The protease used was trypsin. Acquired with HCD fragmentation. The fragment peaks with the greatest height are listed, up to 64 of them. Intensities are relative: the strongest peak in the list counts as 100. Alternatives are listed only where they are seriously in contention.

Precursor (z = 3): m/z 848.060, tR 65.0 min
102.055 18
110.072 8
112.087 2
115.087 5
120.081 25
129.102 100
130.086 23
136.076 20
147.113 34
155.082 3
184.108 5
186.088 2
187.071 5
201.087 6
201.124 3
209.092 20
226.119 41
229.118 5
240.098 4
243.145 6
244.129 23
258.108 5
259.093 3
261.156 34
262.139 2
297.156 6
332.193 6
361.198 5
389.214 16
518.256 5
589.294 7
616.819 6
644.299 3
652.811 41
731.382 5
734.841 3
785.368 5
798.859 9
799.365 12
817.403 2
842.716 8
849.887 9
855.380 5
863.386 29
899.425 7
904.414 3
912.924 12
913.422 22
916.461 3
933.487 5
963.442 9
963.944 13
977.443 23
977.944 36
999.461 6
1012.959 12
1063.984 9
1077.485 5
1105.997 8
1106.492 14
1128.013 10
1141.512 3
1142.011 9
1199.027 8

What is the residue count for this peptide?
21 amino acid residues.

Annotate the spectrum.
129.10 -> y1-H2O, 652.81 -> b10 2+, 977.94 -> b15 2+ isotope, 147.11 -> y1, 261.16 -> y2, 863.39 -> b13 2+, 120.08 -> immonium F, 130.09 -> y1-NH3, 977.44 -> b15 2+, 244.13 -> y2-NH3, 913.42 -> b14 2+ isotope, 136.08 -> immonium Y, 102.06 -> immonium E, 389.21 -> y4, 1106.49 -> b18 2+ isotope, 799.37 -> b12 2+ isotope, 1012.96 -> b16 2+, 912.92 -> b14 2+, 798.86 -> b12 2+, 1106.00 -> b18 2+, 589.29 -> y6, 332.19 -> y3, 243.15 -> y2-H2O, 201.09 -> int. EA, 1077.49 -> b17 2+, 187.07 -> int. EG, 258.11 -> int. AEG, 229.12 -> b4-H2O 2+, 361.20 -> b3, 518.26 -> y5, 240.10 -> int. AEG-H2O, 1141.51 -> b19 2+, 904.41 -> b14-NH3 2+, 259.09 -> int. EE, 644.30 -> b10-NH3 2+, 817.40 -> y8, 186.09 -> int. AN, 112.09 -> immonium R-NH3

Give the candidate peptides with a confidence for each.
FGRNFFTRYDYEEVEAEGANK
Posterior probability: 99%

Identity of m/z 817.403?
The identity of the m/z 817.403 peak is y8: the last 8 residues (VEAEGANK), charge 1+.

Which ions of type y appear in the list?
y1, y2, y3, y4, y5, y6 and y8.

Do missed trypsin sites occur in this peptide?
2 missed, following R3 and R8.